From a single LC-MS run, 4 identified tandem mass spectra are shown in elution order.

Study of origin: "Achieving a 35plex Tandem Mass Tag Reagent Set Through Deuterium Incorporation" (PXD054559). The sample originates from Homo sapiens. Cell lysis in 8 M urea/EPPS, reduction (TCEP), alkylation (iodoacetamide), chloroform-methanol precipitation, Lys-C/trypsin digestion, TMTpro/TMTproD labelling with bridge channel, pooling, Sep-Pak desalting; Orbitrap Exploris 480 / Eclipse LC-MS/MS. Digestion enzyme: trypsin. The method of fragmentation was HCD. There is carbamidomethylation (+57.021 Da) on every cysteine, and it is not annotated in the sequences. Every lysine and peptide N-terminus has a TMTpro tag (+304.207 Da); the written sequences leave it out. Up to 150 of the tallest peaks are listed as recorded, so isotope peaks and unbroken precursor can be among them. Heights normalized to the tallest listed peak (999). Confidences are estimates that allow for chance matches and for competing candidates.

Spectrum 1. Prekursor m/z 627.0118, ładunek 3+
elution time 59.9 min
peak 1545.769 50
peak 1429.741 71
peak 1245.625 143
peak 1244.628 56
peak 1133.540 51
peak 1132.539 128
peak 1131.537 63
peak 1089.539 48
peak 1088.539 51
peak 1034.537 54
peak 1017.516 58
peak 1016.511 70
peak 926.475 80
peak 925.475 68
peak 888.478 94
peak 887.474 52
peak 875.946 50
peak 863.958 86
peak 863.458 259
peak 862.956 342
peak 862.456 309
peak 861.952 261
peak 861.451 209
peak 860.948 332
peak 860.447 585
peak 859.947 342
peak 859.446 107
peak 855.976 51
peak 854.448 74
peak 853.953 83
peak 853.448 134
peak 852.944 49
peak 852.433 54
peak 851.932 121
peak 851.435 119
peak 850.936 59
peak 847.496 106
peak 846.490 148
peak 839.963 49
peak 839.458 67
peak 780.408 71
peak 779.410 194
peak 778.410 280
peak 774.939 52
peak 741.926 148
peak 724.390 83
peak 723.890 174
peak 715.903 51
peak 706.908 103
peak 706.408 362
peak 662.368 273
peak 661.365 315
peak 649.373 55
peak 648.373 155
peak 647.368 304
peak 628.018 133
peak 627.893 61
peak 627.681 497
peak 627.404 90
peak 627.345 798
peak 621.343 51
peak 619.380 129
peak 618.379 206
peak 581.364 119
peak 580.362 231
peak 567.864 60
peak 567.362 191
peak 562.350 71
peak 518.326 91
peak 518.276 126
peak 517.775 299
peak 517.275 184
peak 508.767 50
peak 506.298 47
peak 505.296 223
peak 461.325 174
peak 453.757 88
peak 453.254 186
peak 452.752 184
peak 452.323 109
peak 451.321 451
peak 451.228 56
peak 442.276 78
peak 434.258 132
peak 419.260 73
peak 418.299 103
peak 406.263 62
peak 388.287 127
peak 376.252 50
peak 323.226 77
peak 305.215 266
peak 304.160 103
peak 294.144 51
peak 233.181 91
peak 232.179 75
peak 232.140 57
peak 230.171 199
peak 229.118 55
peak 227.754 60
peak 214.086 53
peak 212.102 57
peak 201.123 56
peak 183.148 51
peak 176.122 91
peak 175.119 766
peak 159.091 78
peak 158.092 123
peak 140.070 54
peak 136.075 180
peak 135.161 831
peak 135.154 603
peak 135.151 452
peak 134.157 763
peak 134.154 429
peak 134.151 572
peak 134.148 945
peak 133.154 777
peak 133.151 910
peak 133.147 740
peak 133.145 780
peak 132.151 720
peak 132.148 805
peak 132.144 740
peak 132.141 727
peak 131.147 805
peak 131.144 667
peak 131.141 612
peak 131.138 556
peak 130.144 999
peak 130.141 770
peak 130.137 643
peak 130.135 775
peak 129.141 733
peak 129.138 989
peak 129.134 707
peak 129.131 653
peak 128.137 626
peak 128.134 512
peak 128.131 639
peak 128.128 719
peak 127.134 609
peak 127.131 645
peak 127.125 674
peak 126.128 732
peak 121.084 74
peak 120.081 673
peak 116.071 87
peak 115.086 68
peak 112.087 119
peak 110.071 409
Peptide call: EALLDESRPLFER
Match confidence: 99%
Identified fragments: 112.087 Imm-R-NH3, 120.081 Imm-F, 121.084 Imm-F isotope, 126.128 reporter ion, 127.125 reporter ion, 127.131 reporter ion, 127.134 reporter ion, 128.128 reporter ion, 128.131 reporter ion, 128.134 reporter ion, 128.137 reporter ion, 129.131 reporter ion, 129.134 reporter ion, 129.138 reporter ion, 129.141 reporter ion, 130.135 reporter ion, 130.137 reporter ion, 130.141 reporter ion, 130.144 reporter ion, 131.138 reporter ion, 131.141 reporter ion, 131.144 reporter ion, 131.147 reporter ion, 132.141 reporter ion, 132.144 reporter ion, 132.148 reporter ion, 132.151 reporter ion, 133.145 reporter ion, 133.147 reporter ion, 133.151 reporter ion, 133.154 reporter ion, 134.148 reporter ion, 134.151 reporter ion, 134.154 reporter ion, 134.157 reporter ion, 135.151 reporter ion, 135.154 reporter ion, 135.161 reporter ion, 158.092 y1-NH3, 175.119 y1, 176.122 y1 isotope, 304.160 y2, 305.215 cleaved tag, 406.263 a1, 434.258 b1, 451.228 y3, 452.752 y7 2+, 453.254 y7 2+ isotope, 453.757 y7 2+ 2nd isotope, 505.296 b2, 506.298 b2 isotope, 508.767 y8-NH3 2+, 517.275 y8 2+, 618.379 b3, 619.380 b3 isotope, 621.343 precursor-NH3 3+, 661.365 y5, 662.368 y5 isotope, 846.490 b5, 847.496 b5 isotope, 887.474 y7-NH3, 1016.511 y8-NH3, 1017.516 y8-NH3 isotope, 1131.537 y9-NH3, 1244.628 y10-NH3

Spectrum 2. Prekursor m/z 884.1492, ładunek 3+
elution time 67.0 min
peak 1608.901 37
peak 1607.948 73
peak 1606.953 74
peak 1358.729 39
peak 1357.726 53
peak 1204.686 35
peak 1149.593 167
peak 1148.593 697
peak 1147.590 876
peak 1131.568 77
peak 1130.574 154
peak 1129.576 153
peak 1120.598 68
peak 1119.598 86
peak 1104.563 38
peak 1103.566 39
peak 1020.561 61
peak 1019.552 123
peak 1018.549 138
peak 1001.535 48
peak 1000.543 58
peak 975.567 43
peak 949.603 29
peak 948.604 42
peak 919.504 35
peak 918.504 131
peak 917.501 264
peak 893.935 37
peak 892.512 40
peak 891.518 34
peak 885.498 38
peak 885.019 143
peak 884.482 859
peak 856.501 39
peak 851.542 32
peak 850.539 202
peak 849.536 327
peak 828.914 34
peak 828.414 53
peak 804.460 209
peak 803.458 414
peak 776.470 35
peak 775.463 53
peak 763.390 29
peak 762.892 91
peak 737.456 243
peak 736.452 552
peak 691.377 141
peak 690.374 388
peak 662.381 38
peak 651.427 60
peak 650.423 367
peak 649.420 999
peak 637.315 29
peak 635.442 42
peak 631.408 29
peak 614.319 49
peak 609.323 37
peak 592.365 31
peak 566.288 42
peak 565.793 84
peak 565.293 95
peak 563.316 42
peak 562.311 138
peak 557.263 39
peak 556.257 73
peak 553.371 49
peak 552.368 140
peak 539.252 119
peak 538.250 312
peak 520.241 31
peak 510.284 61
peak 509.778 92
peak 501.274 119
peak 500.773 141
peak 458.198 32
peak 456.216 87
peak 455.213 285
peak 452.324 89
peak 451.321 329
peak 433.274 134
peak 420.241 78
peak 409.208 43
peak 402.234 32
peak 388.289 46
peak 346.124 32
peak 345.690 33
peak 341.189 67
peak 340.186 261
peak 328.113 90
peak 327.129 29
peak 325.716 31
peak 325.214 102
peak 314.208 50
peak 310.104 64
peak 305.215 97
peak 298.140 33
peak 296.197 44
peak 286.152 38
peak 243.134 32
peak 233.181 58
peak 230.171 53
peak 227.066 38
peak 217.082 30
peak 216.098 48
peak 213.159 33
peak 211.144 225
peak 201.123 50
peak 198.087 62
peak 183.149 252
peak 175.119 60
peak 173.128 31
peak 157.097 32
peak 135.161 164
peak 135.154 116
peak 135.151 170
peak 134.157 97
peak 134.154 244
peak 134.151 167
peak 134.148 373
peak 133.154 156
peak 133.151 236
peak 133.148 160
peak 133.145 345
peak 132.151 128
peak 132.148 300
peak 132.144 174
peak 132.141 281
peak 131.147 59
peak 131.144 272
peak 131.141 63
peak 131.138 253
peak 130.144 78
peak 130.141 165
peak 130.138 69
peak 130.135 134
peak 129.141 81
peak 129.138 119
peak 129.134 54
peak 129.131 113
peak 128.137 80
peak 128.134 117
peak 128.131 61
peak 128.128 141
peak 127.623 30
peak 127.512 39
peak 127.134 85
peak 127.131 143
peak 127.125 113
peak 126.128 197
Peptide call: QEQINTEPLEDTVLSPTK
Match confidence: 99%
Identified fragments: 126.128 reporter ion, 127.125 reporter ion, 127.131 reporter ion, 127.134 reporter ion, 128.128 reporter ion, 128.131 reporter ion, 128.134 reporter ion, 128.137 reporter ion, 129.131 reporter ion, 129.134 reporter ion, 129.138 reporter ion, 129.141 reporter ion, 130.135 reporter ion, 130.138 reporter ion, 130.141 reporter ion, 130.144 reporter ion, 131.138 reporter ion, 131.141 reporter ion, 131.144 reporter ion, 131.147 reporter ion, 132.141 reporter ion, 132.144 reporter ion, 132.148 reporter ion, 132.151 reporter ion, 133.145 reporter ion, 133.148 reporter ion, 133.151 reporter ion, 133.154 reporter ion, 134.148 reporter ion, 134.151 reporter ion, 134.154 reporter ion, 134.157 reporter ion, 135.151 reporter ion, 135.154 reporter ion, 135.161 reporter ion, 173.128 int(TV-CO), 183.149 int(PL-CO), 198.087 int(NT-H2O), 201.123 int(TV), 211.144 int(PL), 213.159 int(VL), 216.098 int(NT), 217.082 int(DT), 243.134 int(LE), 296.197 int(TVL-H2O), 305.215 cleaved tag, 314.208 int(TVL), 325.214 y3 2+, 325.716 y3 2+ isotope, 328.113 int(EDT-H2O), 340.186 int(EPL), 341.189 int(EPL) isotope, 346.124 int(EDT), 433.274 b1, 451.321 y1, 452.324 y1 isotope, 455.213 int(PLED), 456.216 int(PLED) isotope, 552.368 y2, 553.371 y2 isotope, 556.257 int(PLEDT), 557.263 int(PLEDT) isotope, 562.311 b2, 563.316 b2 isotope, 631.408 y3-H2O, 649.420 y3, 650.423 y3 isotope, 651.427 y3 2nd isotope, 662.381 a3, 690.374 b3, 691.377 b3 isotope, 736.452 y4, 737.456 y4 isotope, 775.463 a4, 776.470 a4 isotope, 803.458 b4, 804.460 b4 isotope, 849.536 y5, 850.539 y5 isotope, 851.542 y5 2nd isotope, 917.501 b5, 918.504 b5 isotope, 919.504 b5 2nd isotope, 948.604 y6, 949.603 y6 isotope, 1000.543 b6-H2O, 1018.549 b6, 1019.552 b6 isotope, 1020.561 b6 2nd isotope, 1119.598 a7, 1120.598 a7 isotope, 1129.576 b7-H2O, 1130.574 b7-NH3, 1131.568 b7-NH3 isotope, 1147.590 b7, 1148.593 b7 isotope, 1149.593 b7 2nd isotope, 1357.726 b9, 1358.729 b9 isotope

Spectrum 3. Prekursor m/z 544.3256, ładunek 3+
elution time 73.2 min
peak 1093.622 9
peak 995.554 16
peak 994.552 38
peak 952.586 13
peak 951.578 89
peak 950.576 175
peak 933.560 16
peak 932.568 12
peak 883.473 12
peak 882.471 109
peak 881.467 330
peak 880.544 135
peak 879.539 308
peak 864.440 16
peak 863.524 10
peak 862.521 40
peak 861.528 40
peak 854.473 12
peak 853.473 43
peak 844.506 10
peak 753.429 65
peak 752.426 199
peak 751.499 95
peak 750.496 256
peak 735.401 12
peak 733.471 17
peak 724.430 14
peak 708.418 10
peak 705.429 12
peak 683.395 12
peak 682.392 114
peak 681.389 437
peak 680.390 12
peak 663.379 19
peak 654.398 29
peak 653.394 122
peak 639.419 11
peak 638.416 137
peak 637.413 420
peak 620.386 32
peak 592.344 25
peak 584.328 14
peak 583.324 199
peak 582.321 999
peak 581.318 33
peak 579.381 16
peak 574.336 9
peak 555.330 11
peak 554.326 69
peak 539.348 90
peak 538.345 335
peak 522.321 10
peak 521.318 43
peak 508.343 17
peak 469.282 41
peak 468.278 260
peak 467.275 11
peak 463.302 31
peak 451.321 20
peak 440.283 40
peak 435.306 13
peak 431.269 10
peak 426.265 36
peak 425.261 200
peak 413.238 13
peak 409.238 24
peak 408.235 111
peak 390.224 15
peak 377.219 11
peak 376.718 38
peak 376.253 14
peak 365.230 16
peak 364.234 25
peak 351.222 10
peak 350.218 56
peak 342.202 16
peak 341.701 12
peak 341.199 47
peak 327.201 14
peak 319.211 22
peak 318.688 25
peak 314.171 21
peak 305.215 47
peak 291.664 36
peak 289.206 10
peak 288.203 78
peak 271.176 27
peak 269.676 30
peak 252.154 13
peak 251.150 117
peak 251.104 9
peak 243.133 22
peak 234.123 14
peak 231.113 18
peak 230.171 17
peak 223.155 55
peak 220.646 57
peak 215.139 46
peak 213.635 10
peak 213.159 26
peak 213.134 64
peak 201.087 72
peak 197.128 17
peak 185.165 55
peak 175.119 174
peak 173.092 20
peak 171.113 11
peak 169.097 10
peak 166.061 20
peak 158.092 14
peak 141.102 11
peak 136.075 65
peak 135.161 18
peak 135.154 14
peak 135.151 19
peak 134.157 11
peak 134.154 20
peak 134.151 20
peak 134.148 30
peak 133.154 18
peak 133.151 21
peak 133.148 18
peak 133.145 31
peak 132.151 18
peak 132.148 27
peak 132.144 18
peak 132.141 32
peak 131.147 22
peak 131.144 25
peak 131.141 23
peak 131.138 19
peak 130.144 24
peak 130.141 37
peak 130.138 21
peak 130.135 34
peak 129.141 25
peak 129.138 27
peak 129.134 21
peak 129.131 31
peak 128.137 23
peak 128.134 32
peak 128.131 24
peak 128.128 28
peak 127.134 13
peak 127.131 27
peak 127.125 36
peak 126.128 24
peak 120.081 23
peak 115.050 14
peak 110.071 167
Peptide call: YNVAEIVIHIR
Match confidence: 99%
Identified fragments: 110.071 Imm-H, 126.128 reporter ion, 127.125 reporter ion, 127.131 reporter ion, 127.134 reporter ion, 128.128 reporter ion, 128.131 reporter ion, 128.134 reporter ion, 128.137 reporter ion, 129.131 reporter ion, 129.134 reporter ion, 129.138 reporter ion, 129.141 reporter ion, 130.135 reporter ion, 130.138 reporter ion, 130.141 reporter ion, 130.144 reporter ion, 131.138 reporter ion, 131.141 reporter ion, 131.144 reporter ion, 131.147 reporter ion, 132.141 reporter ion, 132.144 reporter ion, 132.148 reporter ion, 132.151 reporter ion, 133.145 reporter ion, 133.148 reporter ion, 133.151 reporter ion, 133.154 reporter ion, 134.148 reporter ion, 134.151 reporter ion, 134.154 reporter ion, 134.157 reporter ion, 135.151 reporter ion, 135.154 reporter ion, 135.161 reporter ion, 136.075 Imm-Y, 158.092 y1-NH3, 171.113 int(VA), 173.092 int(AE-CO), 175.119 y1, 185.165 int(IV-CO), 201.087 int(AE), 213.134 y3 2+, 213.159 int(IV), 213.635 y3 2+ isotope, 215.139 int(EI-CO), 223.155 int(IH-CO), 243.133 int(EI), 251.150 int(IH), 252.154 int(IH) isotope, 269.676 y4 2+, 271.176 y2-NH3, 288.203 y2, 289.206 y2 isotope, 305.215 cleaved tag, 314.171 int(AEI), 319.211 y5 2+, 342.202 int(EIV), 350.218 int(VIH), 351.222 int(VIH) isotope, 364.234 int(IHI), 408.235 y3-NH3, 409.238 y3-NH3 isotope, 413.238 int(VAEI), 425.261 y3, 426.265 y3 isotope, 431.269 y7-H2O 2+, 440.283 a1, 463.302 int(IVIH), 467.275 y8-NH3 2+, 468.278 b1, 469.282 b1 isotope, 521.318 y4-NH3, 522.321 y4-NH3 isotope, 538.345 y4, 539.348 y4 isotope, 554.326 a2, 555.330 a2 isotope, 582.321 b2, 583.324 b2 isotope, 584.328 b2 2nd isotope, 620.386 y5-NH3, 637.413 y5, 638.416 y5 isotope, 639.419 y5 2nd isotope, 653.394 a3, 654.398 a3 isotope, 663.379 b3-H2O, 681.389 b3, 682.392 b3 isotope, 683.395 b3 2nd isotope, 724.430 a4, 733.471 y6-NH3, 735.401 b4-NH3, 750.496 y6, 751.499 y6 isotope, 752.426 b4, 753.429 b4 isotope, 853.473 a5, 854.473 a5 isotope, 861.528 y7-H2O, 864.440 b5-NH3, 879.539 y7, 880.544 y7 isotope, 881.467 b5, 882.471 b5 isotope, 883.473 b5 2nd isotope, 932.568 y8-H2O, 950.576 y8, 951.578 y8 isotope, 952.586 y8 2nd isotope, 994.552 b6, 995.554 b6 isotope, 1093.622 b7

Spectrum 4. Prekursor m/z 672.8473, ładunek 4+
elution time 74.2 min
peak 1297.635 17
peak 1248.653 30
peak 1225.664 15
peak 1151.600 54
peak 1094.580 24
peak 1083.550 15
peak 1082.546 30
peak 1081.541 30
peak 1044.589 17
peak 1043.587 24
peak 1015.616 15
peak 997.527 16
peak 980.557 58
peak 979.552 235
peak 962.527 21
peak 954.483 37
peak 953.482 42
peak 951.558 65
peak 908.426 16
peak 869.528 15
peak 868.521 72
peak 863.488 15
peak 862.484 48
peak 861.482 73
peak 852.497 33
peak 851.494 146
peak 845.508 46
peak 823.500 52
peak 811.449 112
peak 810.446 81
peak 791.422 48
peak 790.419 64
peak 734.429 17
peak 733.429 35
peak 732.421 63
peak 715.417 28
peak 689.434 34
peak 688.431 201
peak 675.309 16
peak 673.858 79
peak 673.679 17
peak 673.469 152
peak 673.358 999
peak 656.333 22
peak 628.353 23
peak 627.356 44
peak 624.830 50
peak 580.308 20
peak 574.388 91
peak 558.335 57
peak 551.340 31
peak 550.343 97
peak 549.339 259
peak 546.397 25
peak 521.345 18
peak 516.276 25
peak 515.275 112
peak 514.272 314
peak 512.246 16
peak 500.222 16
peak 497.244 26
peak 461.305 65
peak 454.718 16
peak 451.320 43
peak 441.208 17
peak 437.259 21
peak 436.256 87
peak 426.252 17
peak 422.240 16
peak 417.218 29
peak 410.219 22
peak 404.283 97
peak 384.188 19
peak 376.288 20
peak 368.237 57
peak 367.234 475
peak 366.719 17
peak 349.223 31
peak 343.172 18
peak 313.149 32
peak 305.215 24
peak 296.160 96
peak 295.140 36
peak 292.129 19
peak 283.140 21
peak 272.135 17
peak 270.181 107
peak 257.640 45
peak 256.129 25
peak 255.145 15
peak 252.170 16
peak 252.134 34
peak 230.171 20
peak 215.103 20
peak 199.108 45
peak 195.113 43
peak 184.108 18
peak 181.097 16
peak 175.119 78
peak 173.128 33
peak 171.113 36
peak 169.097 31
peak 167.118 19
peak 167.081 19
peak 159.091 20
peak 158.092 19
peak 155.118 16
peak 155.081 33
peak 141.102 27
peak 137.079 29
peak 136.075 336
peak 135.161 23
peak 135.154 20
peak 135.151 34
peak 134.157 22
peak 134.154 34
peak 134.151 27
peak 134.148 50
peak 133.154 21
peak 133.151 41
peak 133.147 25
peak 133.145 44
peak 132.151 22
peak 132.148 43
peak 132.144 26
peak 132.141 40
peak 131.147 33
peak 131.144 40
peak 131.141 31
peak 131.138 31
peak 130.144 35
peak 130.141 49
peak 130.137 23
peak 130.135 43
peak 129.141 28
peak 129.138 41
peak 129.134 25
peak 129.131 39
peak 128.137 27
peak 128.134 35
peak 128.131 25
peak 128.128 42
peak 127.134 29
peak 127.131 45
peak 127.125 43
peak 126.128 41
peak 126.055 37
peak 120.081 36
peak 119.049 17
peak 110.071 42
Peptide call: MIPSQISYPASQGAYYIPGQGR
Match confidence: 99%
Identified fragments: 126.128 reporter ion, 127.125 reporter ion, 127.131 reporter ion, 127.134 reporter ion, 128.128 reporter ion, 128.131 reporter ion, 128.134 reporter ion, 128.137 reporter ion, 129.131 reporter ion, 129.134 reporter ion, 129.138 reporter ion, 129.141 reporter ion, 130.135 reporter ion, 130.137 reporter ion, 130.141 reporter ion, 130.144 reporter ion, 131.138 reporter ion, 131.141 reporter ion, 131.144 reporter ion, 131.147 reporter ion, 132.141 reporter ion, 132.144 reporter ion, 132.148 reporter ion, 132.151 reporter ion, 133.145 reporter ion, 133.147 reporter ion, 133.151 reporter ion, 133.154 reporter ion, 134.148 reporter ion, 134.151 reporter ion, 134.154 reporter ion, 134.157 reporter ion, 135.151 reporter ion, 135.154 reporter ion, 135.161 reporter ion, 136.075 Imm-Y, 137.079 Imm-Y isotope, 158.092 y1-NH3, 175.119 y1, 256.129 int(PAS), 257.640 y5 2+, 283.140 int(PGQ), 292.129 int(GAY), 295.140 int(PSQ-H2O), 305.215 cleaved tag, 313.149 int(PSQ), 343.172 y3-NH3, 384.188 int(PASQ), 417.218 y4, 436.256 b1, 437.259 b1 isotope, 441.208 int(PASQG), 497.244 y5-NH3, 512.246 int(PASQGA), 514.272 y5, 515.275 y5 isotope, 516.276 y5 2nd isotope, 521.345 a2, 549.339 b2, 550.343 b2 isotope, 627.356 y6, 715.417 b4-H2O, 790.419 y7, 791.422 y7 isotope, 861.482 b5, 862.484 b5 isotope, 863.488 b5 2nd isotope, 953.482 y8, 954.483 y8 isotope, 1043.587 b7-H2O, 1044.589 b7-H2O isotope, 1081.541 y10, 1082.546 y10 isotope, 1083.550 y10 2nd isotope